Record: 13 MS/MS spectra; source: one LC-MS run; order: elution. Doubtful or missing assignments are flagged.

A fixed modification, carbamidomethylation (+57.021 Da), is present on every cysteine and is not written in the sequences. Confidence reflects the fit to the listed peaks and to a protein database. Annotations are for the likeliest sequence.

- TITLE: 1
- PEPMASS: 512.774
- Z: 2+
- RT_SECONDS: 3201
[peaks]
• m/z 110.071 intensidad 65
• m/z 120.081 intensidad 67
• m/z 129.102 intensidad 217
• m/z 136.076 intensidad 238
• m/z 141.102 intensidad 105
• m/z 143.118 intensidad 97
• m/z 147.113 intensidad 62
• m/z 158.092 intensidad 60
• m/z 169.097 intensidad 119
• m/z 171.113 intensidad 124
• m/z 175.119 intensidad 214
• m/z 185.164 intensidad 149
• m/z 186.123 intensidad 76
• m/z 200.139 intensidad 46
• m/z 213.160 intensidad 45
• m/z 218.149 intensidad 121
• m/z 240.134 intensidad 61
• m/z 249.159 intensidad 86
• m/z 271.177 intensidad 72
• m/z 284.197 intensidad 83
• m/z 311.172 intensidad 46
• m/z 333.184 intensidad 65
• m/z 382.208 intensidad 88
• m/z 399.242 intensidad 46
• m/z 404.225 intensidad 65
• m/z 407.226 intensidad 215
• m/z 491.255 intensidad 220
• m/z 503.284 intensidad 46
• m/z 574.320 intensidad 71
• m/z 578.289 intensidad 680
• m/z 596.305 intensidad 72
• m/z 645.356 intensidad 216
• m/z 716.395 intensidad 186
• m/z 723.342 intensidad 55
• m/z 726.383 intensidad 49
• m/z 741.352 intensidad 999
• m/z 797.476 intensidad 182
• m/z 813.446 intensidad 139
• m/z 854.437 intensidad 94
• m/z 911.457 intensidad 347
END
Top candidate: not identified

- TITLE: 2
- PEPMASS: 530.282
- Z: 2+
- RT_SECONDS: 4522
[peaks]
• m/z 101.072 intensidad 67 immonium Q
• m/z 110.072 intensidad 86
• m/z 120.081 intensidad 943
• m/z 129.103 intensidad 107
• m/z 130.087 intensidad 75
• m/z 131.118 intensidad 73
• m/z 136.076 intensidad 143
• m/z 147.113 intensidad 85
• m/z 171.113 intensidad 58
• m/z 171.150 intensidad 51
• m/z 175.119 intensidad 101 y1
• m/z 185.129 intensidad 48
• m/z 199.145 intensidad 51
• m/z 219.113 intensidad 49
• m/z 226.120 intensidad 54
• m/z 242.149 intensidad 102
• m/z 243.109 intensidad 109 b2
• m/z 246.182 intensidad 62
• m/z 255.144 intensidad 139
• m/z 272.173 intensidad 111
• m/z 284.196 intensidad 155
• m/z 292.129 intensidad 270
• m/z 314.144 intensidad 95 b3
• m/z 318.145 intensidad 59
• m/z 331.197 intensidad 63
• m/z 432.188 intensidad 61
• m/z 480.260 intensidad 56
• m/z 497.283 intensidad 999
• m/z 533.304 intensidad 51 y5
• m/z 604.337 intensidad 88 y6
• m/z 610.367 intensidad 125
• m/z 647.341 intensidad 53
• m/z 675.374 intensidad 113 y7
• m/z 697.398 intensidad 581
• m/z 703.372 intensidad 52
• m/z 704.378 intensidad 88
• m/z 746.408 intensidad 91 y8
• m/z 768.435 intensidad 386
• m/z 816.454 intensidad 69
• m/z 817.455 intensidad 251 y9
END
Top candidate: [Carbamyl]-AQAAAALTSGR [40%]

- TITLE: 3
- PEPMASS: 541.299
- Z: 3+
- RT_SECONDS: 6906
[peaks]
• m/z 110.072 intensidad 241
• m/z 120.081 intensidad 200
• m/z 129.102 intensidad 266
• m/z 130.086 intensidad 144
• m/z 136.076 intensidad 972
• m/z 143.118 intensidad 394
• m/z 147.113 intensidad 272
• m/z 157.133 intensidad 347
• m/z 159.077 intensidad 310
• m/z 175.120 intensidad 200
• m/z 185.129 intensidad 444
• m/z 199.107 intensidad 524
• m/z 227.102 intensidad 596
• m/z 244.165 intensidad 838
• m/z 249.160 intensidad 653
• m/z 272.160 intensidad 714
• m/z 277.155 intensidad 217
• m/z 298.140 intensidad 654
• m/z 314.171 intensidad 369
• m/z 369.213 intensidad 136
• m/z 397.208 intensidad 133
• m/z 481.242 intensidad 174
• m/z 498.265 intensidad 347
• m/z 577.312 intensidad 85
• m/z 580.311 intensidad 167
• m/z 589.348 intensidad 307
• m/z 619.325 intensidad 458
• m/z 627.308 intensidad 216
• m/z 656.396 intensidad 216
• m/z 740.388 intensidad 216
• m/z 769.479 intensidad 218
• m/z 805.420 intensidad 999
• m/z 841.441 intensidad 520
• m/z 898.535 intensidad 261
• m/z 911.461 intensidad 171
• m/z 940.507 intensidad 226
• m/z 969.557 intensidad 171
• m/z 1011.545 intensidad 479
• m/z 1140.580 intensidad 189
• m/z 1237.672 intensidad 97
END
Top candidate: no peptide assigned

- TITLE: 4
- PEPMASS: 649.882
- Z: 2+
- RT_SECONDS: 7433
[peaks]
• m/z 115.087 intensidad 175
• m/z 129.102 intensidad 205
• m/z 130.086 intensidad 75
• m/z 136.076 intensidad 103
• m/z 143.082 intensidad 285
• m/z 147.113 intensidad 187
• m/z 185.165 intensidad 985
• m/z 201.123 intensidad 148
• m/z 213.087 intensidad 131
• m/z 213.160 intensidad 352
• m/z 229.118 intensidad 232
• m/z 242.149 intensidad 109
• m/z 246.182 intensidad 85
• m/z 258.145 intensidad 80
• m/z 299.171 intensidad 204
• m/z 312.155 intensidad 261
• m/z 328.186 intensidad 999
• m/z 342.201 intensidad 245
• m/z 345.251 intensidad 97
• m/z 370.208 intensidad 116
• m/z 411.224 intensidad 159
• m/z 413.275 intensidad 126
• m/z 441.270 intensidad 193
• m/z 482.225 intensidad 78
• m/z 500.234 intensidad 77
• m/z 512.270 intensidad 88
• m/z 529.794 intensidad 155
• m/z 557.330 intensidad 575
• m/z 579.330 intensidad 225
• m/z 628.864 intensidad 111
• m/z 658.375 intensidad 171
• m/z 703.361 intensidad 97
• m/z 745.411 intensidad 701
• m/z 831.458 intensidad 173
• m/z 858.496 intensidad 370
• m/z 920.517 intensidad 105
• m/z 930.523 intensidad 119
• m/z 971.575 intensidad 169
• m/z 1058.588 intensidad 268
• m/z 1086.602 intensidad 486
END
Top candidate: unknown

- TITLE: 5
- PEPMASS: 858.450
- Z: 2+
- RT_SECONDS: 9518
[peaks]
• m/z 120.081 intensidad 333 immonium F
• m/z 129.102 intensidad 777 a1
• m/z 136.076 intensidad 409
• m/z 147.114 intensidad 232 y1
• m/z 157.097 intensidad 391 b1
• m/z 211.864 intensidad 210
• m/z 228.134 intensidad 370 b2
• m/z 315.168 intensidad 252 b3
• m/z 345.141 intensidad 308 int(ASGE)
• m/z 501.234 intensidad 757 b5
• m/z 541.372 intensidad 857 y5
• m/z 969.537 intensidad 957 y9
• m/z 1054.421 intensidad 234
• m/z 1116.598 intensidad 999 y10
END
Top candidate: [Carbamyl]-LASGEVFGQDQPIALK [90%]
Modifications: carbamylation on the N-terminus | Theoretical neutral mass: 1714.8890 Da | Bond coverage: 8 of 15

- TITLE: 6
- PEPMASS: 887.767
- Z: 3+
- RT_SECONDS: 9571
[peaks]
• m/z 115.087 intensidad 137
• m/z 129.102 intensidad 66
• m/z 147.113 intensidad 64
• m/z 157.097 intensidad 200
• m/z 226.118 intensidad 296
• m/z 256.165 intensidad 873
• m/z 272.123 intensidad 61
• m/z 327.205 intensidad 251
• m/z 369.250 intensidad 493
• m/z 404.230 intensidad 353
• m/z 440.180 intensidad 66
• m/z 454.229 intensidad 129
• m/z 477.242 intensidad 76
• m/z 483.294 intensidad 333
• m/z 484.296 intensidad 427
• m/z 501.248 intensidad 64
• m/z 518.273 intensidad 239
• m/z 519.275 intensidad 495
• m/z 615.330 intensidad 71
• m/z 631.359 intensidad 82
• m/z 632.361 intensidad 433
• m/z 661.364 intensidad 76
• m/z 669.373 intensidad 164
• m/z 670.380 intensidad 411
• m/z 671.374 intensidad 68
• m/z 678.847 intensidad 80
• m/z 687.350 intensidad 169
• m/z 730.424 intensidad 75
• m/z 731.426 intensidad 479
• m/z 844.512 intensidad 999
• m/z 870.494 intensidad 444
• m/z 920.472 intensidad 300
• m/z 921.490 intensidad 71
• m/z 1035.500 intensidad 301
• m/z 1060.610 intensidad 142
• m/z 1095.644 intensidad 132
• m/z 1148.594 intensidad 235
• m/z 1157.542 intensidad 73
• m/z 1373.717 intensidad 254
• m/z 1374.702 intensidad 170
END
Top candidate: no confident match

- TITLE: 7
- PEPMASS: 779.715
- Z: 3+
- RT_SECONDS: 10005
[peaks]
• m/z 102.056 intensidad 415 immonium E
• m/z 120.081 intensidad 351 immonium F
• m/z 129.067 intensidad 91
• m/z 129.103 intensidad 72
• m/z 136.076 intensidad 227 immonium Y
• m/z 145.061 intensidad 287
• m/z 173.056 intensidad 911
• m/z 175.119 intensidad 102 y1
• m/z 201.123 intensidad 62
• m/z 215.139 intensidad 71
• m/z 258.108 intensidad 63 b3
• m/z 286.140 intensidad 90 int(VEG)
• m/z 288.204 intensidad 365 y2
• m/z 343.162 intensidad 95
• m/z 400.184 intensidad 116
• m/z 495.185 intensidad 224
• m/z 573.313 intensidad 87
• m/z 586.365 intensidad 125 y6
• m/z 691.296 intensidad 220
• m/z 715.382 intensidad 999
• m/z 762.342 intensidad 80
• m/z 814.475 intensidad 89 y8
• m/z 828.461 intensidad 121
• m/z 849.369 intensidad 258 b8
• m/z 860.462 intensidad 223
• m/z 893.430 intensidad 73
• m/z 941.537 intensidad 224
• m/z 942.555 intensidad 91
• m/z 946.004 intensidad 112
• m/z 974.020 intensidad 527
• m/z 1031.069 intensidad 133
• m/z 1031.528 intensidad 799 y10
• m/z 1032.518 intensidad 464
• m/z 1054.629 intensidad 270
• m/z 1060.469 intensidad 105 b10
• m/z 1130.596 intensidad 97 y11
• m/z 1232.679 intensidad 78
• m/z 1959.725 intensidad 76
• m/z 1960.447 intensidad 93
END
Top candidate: GGE[Methyl]YADKNPNFVGCVEGALGIR [30%]

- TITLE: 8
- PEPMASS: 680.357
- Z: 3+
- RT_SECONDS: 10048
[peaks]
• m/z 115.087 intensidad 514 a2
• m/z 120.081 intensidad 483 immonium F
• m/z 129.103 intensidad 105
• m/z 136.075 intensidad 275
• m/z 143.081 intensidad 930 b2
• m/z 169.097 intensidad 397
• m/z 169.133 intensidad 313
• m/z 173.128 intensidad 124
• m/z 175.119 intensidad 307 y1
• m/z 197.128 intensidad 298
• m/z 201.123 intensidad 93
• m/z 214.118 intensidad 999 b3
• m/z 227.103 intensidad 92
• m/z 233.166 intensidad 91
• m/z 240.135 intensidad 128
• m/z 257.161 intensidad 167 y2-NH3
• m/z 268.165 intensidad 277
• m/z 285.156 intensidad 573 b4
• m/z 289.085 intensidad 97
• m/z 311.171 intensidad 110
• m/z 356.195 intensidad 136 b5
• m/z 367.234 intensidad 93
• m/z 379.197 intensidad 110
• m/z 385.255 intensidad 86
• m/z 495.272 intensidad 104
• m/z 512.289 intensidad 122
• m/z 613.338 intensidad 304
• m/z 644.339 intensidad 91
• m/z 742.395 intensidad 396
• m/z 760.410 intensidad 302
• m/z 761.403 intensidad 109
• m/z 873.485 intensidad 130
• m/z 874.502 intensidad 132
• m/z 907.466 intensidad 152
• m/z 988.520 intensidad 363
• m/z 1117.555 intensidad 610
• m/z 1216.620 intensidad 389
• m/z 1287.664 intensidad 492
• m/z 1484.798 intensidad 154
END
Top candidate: AAAAAADVIFLM[Oxidation]VGFPSDVR selected as M+2 [40%]

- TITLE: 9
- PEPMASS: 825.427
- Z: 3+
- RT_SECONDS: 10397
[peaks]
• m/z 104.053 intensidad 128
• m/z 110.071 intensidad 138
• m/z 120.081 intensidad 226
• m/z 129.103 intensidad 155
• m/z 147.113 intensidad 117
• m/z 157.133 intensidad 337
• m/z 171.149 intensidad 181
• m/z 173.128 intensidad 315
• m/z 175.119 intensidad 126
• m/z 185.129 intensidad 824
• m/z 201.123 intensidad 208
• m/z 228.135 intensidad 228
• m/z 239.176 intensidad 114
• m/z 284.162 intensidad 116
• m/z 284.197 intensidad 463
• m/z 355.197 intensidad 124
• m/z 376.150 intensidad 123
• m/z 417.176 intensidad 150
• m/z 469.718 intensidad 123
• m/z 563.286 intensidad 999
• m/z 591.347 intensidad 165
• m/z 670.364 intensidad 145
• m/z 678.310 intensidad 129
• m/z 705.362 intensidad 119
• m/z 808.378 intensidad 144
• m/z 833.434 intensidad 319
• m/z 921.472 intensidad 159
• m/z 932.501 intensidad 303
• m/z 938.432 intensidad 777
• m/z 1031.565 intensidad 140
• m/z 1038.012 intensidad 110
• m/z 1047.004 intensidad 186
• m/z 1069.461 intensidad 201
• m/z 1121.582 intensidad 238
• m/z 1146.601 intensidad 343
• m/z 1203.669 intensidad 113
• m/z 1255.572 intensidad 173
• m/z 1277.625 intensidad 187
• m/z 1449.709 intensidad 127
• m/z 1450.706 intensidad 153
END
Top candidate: no peptide assigned

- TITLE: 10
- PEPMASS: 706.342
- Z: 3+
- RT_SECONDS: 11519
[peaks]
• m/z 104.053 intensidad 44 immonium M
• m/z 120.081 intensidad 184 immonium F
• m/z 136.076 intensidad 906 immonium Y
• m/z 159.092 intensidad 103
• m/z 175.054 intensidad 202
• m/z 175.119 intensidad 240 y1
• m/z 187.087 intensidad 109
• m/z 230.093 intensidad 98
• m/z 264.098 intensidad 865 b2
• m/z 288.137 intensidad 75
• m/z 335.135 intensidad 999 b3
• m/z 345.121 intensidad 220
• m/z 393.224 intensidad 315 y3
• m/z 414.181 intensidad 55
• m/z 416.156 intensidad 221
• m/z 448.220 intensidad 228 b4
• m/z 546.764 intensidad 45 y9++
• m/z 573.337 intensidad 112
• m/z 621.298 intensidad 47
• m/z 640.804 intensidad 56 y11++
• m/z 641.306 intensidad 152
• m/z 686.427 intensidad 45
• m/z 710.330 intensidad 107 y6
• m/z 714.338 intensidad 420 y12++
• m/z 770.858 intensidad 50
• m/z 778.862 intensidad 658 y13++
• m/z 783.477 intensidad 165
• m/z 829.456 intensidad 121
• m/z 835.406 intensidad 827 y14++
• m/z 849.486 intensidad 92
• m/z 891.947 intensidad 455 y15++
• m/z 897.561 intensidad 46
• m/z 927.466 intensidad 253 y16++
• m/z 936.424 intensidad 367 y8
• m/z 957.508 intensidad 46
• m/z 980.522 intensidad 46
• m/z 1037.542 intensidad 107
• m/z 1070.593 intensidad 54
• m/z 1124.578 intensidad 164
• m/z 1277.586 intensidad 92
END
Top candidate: [Carbamyl]-GYALLEFSTRPEAMDAFR [85%]
Modifications: carbamylation on the N-terminus | Theoretical neutral mass: 2116.0048 Da | Bond coverage: 11 of 17

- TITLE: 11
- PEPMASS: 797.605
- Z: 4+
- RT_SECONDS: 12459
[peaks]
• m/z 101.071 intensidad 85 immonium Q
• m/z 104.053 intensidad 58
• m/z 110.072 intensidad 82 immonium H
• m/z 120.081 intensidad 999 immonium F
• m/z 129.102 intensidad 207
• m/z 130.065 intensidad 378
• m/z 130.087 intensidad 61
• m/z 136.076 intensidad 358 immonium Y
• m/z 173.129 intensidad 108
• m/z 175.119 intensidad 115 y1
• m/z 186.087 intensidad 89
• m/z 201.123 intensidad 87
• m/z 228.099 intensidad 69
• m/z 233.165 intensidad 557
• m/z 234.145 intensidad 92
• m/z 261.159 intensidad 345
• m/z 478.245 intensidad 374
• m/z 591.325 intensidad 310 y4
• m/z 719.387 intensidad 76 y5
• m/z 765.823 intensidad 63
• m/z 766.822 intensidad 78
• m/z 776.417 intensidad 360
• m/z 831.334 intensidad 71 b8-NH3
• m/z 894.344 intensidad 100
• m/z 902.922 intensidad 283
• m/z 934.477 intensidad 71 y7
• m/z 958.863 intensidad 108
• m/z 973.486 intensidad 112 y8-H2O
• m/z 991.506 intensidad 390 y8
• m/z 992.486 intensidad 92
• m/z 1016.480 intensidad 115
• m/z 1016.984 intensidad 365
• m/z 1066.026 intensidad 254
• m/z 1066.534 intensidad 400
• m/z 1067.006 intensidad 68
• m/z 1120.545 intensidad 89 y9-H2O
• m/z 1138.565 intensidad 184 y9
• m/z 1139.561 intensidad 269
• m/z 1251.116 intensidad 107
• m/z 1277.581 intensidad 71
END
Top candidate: EQTTTTN[Deamidated]AHDDHFYNLCFGSQQYRPR [25%]; or EQTTTTNAHDDHFYN[Deamidated]LCFGSQQYRPR [20%]; or EQ[Deamidated]TTTTNAHDDHFYNLCFGSQQYRPR [10%]

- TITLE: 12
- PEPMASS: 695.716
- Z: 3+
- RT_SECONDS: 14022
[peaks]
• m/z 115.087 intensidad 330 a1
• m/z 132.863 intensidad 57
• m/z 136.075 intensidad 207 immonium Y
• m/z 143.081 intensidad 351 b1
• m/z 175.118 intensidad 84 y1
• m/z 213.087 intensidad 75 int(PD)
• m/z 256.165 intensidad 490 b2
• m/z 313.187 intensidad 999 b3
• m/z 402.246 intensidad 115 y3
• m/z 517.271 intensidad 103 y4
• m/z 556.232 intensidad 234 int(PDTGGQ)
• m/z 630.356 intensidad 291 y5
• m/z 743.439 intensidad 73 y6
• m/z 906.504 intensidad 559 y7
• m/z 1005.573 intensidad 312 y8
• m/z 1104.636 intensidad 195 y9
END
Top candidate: [Carbamyl]-VLGLPDTGGQVVYILDQVR [90%]
Modifications: carbamylation on the N-terminus | Theoretical neutral mass: 2084.1266 Da | Bond coverage: 11 of 18

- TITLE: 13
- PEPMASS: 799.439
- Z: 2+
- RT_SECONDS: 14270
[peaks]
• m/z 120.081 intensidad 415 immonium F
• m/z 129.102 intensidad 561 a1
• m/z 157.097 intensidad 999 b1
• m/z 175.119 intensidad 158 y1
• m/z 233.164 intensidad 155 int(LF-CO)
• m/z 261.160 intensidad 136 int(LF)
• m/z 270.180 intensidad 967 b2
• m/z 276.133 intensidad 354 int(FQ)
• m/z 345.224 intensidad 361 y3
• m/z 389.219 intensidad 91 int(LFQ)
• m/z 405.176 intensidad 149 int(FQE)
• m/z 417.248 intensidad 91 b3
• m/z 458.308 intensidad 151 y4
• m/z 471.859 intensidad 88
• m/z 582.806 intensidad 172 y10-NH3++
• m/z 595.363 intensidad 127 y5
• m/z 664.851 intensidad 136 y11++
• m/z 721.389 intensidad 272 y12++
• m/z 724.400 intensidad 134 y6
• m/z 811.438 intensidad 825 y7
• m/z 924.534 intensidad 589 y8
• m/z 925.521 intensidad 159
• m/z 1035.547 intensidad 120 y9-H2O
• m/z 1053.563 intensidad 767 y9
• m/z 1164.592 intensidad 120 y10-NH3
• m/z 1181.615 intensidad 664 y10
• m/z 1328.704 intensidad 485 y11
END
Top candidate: [Carbamyl]-ILFQELSEHLGIR [85%]
Modifications: carbamylation on the N-terminus | Theoretical neutral mass: 1596.8624 Da | Bond coverage: 11 of 12

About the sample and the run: Proteolysis was carried out with trypsin. Instrument | Q Exactive.